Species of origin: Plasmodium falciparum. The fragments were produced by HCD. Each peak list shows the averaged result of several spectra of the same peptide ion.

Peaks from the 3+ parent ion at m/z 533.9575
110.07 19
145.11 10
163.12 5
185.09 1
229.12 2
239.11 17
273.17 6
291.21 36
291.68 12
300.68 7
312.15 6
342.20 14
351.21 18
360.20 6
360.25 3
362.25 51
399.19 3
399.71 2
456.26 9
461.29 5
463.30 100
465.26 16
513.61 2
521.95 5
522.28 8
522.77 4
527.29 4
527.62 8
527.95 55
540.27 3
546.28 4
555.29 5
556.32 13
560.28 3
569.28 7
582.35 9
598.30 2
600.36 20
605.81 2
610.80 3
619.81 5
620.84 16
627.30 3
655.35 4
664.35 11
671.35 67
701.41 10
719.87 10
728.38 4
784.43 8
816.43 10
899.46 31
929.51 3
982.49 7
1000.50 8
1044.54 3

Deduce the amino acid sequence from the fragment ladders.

Precursor (3+) at m/z 533.9575: neutral mass 1598.851 Da.

Reading the y ions from the C-terminus, with water plus a proton (19.018) as the start:
y1 291.21: +272.19 = K(+144.10)
y2 362.25: +71.04 = A
y3 463.30: +101.05 = T
y4 600.36: +137.06 = H
y5 701.41: +101.05 = T
y6 816.43: +115.02 = D
y7 929.51: +113.08 = L/I
y8 1044.54: +115.03 = D
From: last y ion; to: whole peptide (MH+); difference: 555.32 = residues not identified by this step

b series, N-terminal residue first, counted from a proton (1.007):
b1 273.17: +272.16 = Q with the terminal +144.10
b2 360.20: +87.03 = S
b4 556.32: +196.12 = a gap (could be P + V, in either order)
b5 671.35: +115.03 = D
b6 784.43: +113.08 = L/I
b7 899.46: +115.03 = D
b8 1000.50: +101.04 = T

The steps fix [+144.1021]-QS(196.12 Da)DLDTHTAK[+144.1021], where a mass stands for residues that they leave open. Each L may be isoleucine.

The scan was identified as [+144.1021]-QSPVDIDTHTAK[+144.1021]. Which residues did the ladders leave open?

PV weighs 196.121, for the gap of 196.12.
Total: 1598.851 Da calculated, 1598.851 Da from the precursor.

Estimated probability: 99%
Assigned peaks:
291.21 y1 +K[+144.1021]
362.25 y2 +A
463.30 y3 +T
600.36 y4 +H
300.68 y4^2+
701.41 y5 +T
351.21 y5^2+
816.43 y6 +D
929.51 y7 +I
465.26 y7^2+
1044.54 y8 +D
522.77 y8^2+
620.84 y10^2+ +PV
664.35 y11^2+ +S
273.17 b1 +[+144.1021]-Q
360.20 b2 +S
556.32 b4 +PV
671.35 b5 +D
784.43 b6 +I
899.46 b7 +D
1000.50 b8 +T
569.28 b9^2+ +H
619.81 b10^2+ +T
582.35 y4-18
291.68 y4-18^2+
399.71 y6-18^2+
456.26 y7-18^2+
982.49 b8-18
560.28 b9-18^2+
610.80 b10-18^2+
527.95 prec-18^3+
185.09 SP internal
229.12 DI internal
239.11 TH internal
312.15 PVD internal
399.19 SPVD internal
540.27 PVDID internal
110.07 Imm-H
145.11 cleaved tag